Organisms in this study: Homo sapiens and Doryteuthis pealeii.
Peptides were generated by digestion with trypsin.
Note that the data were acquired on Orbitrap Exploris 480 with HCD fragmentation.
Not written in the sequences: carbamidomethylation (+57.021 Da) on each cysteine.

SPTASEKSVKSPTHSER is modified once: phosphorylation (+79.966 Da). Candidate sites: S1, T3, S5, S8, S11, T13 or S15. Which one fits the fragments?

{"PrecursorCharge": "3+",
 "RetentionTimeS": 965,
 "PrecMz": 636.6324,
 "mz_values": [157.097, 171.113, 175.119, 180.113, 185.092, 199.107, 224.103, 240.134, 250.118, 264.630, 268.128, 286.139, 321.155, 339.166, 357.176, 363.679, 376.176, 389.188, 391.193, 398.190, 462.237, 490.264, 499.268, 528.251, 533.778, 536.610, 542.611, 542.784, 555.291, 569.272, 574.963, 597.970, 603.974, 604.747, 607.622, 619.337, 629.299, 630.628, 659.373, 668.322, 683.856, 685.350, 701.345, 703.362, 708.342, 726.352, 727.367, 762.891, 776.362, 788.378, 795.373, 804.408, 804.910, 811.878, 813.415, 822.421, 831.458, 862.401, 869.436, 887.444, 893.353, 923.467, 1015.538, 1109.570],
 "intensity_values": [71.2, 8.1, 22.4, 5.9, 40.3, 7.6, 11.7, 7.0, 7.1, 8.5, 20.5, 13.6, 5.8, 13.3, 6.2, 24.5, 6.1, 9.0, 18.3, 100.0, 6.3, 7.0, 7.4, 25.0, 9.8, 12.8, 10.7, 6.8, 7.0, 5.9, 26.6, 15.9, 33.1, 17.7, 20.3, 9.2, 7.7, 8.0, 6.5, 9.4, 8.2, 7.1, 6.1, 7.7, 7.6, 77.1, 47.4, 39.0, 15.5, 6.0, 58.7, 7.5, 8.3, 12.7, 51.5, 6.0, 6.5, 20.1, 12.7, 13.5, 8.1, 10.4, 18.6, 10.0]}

The modification is placed on S11, which gives SPTASEKSVKS[+79.9663]PTHSER. Checked against y6++ at 363.679, y5+ at 629.299 and y6+ at 726.352: S11 fits, no fit for T13. Fits S11, not S8: b9+ at 887.444, y7+ at 893.353 and b10+ at 1015.538. y6++ at 363.679, y4+ at 528.251 and y6+ at 726.352: consistent with S11, not with S15.

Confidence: 99%
Marked peaks: 157.10 = a2+; 171.11 = int PT-CO; 175.12 = y1+; 185.09 = b2+; 199.11 = int PT; 264.63 = y4++; 268.13 = b3-H2O+; 286.14 = b3+; 339.17 = b4-H2O+; 357.18 = b4+; 363.68 = y6++; 391.19 = y3+; 398.19 = y7-H3PO4++; 462.24 = y8-H3PO4++; 499.27 = b10-H2O++; 528.25 = y4+; 542.78 = b11-H3PO4++; 555.29 = y10-H3PO4++; 603.97 = prec-H3PO4+++; 607.62 = y16+++; 619.34 = y11-H3PO4++; 629.30 = y5+; 630.63 = prec-H2O+++; 668.32 = y11++; 683.86 = y12-H3PO4++; 701.35 = b7+; 708.34 = y6-H2O+; 726.35 = y6+; 727.37 = y13-H3PO4++; 762.89 = y14-H3PO4++; 776.36 = y13++; 788.38 = b8+; 795.37 = y7-H3PO4+; 811.88 = y14++; 813.42 = y15-H3PO4++; 862.40 = y15++; 869.44 = b9-H2O+; 887.44 = b9+; 893.35 = y7+; 923.47 = y8-H3PO4+; 1015.54 = b10+; 1109.57 = y10-H3PO4+